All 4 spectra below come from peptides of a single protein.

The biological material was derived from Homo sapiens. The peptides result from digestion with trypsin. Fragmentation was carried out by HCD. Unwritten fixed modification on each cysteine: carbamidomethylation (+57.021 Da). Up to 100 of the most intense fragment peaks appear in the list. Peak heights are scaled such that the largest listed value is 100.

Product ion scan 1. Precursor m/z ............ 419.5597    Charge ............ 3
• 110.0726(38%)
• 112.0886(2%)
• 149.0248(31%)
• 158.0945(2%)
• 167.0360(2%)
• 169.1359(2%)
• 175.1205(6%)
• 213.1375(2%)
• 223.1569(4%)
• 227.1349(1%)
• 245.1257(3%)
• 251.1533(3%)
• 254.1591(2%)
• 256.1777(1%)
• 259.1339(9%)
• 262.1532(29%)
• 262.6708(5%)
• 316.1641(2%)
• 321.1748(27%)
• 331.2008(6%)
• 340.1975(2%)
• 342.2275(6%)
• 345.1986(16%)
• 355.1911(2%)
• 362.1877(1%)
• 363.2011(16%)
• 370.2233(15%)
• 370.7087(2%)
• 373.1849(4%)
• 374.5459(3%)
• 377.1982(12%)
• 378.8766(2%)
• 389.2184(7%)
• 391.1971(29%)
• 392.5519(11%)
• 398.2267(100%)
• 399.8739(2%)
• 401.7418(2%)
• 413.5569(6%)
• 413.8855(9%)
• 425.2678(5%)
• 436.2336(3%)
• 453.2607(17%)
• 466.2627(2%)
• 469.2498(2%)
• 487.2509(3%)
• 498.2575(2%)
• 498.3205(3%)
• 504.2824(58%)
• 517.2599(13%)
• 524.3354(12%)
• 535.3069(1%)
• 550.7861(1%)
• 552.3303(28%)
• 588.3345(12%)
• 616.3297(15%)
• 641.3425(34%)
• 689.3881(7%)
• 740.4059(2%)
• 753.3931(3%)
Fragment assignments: y1 at 175.12 | y2 at 262.15 | y3 at 391.20 | y4 at 504.28 | y5 at 641.34 | y5(2+) at 321.17 | y6 at 740.41 | y6(2+) at 370.71 | y9(2+) at 550.79 | b2 at 256.18 | b3 at 370.22 | b4 at 517.26 | b4(2+) at 259.13 | b5 at 616.33 | b6 at 753.39 | b6(2+) at 377.20 | b8(2+) at 498.26 | y1-NH3 at 158.09 | y2-NH3 at 245.13 | y3-H2O at 373.18 | y4-NH3 at 487.25 | b4-CH4SO at 453.26 | b5-CH4SO at 552.33 | b6-CH4SO at 689.39 | a3 at 342.23 | a5 at 588.33 | p-CH4SO(3+) at 398.23 | p-H2O(3+) at 413.56 | p-NH3(3+) at 413.89 | internal HI-CO at 223.16 | internal HI at 251.15 | imm(H) at 110.07 | imm(R-NH3) at 112.09
Top candidate: RVNM[Oxidation]VHIESR [99%]

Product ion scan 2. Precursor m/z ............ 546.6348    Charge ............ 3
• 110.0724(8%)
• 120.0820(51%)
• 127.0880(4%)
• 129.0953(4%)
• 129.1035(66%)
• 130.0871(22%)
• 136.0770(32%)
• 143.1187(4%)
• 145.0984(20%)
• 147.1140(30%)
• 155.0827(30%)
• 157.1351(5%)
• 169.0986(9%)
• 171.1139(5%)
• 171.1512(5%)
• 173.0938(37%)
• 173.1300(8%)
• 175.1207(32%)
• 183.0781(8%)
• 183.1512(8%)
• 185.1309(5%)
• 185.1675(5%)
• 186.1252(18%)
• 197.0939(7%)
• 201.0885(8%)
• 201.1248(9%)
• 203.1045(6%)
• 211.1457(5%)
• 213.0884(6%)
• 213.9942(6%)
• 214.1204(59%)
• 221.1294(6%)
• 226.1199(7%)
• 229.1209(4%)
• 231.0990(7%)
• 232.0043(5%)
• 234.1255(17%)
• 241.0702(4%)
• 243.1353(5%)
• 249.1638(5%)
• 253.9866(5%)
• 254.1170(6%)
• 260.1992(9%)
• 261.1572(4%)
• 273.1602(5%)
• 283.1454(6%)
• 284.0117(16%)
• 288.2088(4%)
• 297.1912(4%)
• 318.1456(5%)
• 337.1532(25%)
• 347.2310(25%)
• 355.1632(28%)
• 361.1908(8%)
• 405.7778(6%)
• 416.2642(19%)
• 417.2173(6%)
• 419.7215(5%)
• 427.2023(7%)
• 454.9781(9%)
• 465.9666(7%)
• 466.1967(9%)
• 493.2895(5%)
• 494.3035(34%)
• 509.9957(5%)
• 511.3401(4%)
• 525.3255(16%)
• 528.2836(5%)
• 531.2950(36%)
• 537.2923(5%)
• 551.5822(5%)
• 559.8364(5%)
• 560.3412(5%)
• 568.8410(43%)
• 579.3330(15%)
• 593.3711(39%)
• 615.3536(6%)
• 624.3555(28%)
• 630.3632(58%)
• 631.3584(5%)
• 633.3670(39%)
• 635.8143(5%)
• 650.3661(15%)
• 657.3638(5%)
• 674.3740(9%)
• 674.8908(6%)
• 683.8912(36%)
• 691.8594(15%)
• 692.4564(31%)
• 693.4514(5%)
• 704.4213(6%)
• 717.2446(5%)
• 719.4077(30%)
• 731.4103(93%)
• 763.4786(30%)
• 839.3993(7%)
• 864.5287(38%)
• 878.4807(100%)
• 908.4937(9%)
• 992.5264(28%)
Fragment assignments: y1 at 147.11 | y2 at 260.20 | y3 at 347.23 | y4 at 494.30 | y5 at 593.37 | y5(2+) at 297.19 | y7 at 763.48 | y8 at 864.53 | y10(2+) at 525.33 | y11(2+) at 568.84 | y12(2+) at 633.37 | y13(2+) at 683.89 | y14(2+) at 719.41 | b2 at 201.09 | y1-H2O at 129.10 | y1-NH3 at 130.09 | y11-H2O(2+) at 559.84 | y12-H2O(2+) at 624.36 | y13-H2O(2+) at 674.89 | b2-H2O at 183.08 | b3-H2O at 254.12 | b4-H2O at 355.16 | a2 at 173.09 | internal SGK at 273.16 | imm(F) at 120.08 | y11-H2O(2+) 13C at 560.34
Top candidate: EAATESGKTAVVFSLK [99%]

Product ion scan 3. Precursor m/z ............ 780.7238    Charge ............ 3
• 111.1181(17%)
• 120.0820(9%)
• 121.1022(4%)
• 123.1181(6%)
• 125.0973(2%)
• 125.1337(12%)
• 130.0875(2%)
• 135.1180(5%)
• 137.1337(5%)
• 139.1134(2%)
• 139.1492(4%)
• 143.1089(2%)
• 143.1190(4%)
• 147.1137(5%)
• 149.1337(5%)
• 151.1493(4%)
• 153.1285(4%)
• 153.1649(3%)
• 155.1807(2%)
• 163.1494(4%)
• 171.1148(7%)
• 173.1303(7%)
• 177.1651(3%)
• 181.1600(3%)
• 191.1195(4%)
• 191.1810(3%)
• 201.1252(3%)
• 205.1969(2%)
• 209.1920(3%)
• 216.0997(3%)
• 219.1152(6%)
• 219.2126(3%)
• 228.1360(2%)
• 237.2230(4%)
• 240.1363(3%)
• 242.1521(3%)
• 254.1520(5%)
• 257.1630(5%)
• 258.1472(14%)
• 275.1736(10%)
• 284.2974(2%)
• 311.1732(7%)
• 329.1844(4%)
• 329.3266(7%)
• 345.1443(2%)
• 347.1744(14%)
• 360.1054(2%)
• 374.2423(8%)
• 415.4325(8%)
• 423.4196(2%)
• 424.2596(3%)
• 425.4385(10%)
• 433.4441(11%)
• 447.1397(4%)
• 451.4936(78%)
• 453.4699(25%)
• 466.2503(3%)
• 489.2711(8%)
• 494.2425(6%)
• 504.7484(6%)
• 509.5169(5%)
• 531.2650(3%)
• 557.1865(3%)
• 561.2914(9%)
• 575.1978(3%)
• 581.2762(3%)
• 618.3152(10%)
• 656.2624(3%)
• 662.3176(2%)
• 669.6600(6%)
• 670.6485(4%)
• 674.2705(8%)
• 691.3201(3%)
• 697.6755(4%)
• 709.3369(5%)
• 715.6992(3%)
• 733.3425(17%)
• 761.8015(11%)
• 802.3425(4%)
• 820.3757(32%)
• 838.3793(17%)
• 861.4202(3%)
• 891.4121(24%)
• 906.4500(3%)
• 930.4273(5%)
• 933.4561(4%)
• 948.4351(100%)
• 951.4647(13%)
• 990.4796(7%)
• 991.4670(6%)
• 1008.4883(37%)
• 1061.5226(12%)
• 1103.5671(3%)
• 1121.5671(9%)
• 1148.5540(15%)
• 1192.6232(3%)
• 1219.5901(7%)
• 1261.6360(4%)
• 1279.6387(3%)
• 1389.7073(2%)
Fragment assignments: y1 at 147.11 | y2 at 275.17 | y3 at 374.24 | y4 at 489.27 | y5 at 618.32 | y6 at 733.34 | y7 at 820.38 | y8 at 891.41 | y9 at 948.44 | y10 at 1061.52 | y10(2+) at 531.27 | y11 at 1148.55 | y12 at 1219.59 | y14 at 1389.71 | b2 at 219.12 | b3 at 347.17 | b4 at 494.24 | b5 at 581.28 | b6 at 709.34 | b7 at 838.38 | b8 at 951.46 | b9 at 1008.49 | b10 at 1121.57 | b12 at 1279.64 | y1-NH3 at 130.09 | y2-H2O at 257.16 | y2-NH3 at 258.15 | y9-H2O at 930.43 | b6-H2O at 691.32 | b8-H2O at 933.46 | b9-H2O at 990.48 | b9-NH3 at 991.47 | b10-H2O at 1103.57 | b12-H2O at 1261.64 | a2 at 191.12 | a4 at 466.25 | internal IG-CO at 143.12 | internal IG at 171.11 | internal SL-CO at 173.13 | internal SL at 201.13 | internal SQ at 216.10 | internal VQ at 228.14 | internal GLA at 242.15 | internal GLAS at 329.18 | internal SQE at 345.14 | internal DED at 360.11 | internal SDED at 447.14 | imm(F) at 120.08
Top candidate: FAQFSQEIGLASLGASDEDVQK [99%]

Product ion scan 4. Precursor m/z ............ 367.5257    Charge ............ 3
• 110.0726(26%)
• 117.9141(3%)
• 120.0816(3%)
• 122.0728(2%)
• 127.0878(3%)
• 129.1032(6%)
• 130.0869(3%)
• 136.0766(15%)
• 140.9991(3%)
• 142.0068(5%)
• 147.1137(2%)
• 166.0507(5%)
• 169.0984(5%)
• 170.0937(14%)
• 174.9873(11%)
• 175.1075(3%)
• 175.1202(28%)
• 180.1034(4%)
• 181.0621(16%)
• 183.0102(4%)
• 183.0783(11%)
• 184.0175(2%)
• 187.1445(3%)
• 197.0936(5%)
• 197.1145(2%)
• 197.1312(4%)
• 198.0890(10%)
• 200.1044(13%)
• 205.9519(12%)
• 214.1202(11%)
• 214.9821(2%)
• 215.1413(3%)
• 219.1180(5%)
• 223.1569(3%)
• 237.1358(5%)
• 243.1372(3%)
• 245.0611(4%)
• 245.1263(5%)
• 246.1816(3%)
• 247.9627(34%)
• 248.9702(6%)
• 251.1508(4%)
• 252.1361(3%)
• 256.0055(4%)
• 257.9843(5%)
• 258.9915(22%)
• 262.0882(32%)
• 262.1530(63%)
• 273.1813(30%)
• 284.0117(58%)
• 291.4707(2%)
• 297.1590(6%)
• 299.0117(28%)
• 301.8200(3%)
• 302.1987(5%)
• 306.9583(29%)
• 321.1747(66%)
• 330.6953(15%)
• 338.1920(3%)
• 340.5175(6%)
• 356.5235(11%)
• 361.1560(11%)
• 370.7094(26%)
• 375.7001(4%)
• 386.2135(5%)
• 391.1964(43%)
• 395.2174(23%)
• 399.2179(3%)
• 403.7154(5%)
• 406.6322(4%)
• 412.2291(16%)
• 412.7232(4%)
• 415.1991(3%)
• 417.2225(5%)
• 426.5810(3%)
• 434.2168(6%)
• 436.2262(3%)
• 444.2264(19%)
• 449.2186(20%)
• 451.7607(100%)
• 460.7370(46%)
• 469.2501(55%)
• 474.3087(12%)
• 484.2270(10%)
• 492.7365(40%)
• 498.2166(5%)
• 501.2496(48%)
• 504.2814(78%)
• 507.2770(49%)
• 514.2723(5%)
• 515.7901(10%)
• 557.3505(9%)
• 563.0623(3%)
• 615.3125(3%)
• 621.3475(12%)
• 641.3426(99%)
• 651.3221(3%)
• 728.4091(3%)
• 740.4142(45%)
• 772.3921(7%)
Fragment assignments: y1 at 175.12 | y2 at 262.15 | y3 at 391.20 | y4 at 504.28 | y5 at 641.34 | y5(2+) at 321.17 | y6 at 740.41 | y6(2+) at 370.71 | y7(2+) at 444.23 | y8(2+) at 501.25 | b2 at 214.12 | b3 at 361.16 | y2-NH3 at 245.13 | y7-CH4SO(2+) at 412.23 | y8-CH4SO(2+) at 469.25 | y8-NH3(2+) at 492.74 | b2-NH3 at 197.09 | b3-CH4SO at 297.16 | internal NM[Oxidation]VH at 498.22 | imm(H) at 110.07
Top candidate: VNM[Oxidation]VHIESR [99%]

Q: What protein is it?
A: Tryptophan 5-hydroxylase 2 (TPH2, Q8IWU9).

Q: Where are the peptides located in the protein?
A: EAATESGKTAVVFSLK (56-71), RVNMVHIESR (88-97), VNMVHIESR (89-97), FAQFSQEIGLASLGASDEDVQK (332-353).

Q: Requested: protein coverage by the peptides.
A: The coverage comes to 48 of 490 residues, or 10%.